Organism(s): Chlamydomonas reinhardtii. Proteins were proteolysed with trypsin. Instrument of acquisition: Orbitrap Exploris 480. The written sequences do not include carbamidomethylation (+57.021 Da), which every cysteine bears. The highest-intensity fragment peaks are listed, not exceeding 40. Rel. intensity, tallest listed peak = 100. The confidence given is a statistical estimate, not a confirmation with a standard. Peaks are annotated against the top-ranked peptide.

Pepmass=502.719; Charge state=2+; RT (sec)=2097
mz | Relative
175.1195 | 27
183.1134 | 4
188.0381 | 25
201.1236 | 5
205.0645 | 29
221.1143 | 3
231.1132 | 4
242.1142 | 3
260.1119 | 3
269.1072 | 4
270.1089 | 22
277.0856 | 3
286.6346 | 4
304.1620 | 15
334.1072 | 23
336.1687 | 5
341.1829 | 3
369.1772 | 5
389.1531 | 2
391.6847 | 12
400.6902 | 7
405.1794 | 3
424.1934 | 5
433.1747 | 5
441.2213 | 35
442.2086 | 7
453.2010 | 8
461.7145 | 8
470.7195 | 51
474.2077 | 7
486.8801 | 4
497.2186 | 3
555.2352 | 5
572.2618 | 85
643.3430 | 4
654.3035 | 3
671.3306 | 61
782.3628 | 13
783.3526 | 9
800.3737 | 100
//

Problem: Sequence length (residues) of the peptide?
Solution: Residues: 8.

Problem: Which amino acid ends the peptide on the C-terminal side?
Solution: That is arginine (R).

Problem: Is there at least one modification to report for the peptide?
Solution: Yes. Modification list: oxidation on M2.

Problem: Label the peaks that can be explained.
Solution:
175.1195: y1
205.0645: b2
269.1072: internal MH
270.1089: b3-CH4SO
277.0856: internal M[Oxidation]E
286.6346: y4++
304.1620: y2
334.1072: b3
336.1687: y5++
369.1772: b4-CH4SO
391.6847: y6-H2O++
400.6902: y6++
405.1794: a4
424.1934: y3-NH3
433.1747: b4
441.2213: y3
442.2086: y7-CH4SO++
470.7195: prec-CH4SO++
474.2077: y7++
497.2186: internal EVMH
555.2352: y4-NH3
572.2618: y4
654.3035: y5-NH3
671.3306: y5
782.3628: y6-H2O
783.3526: y6-NH3
800.3737: y6

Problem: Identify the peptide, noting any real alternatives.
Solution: GM[Oxidation]EVMHER
Certainty: firm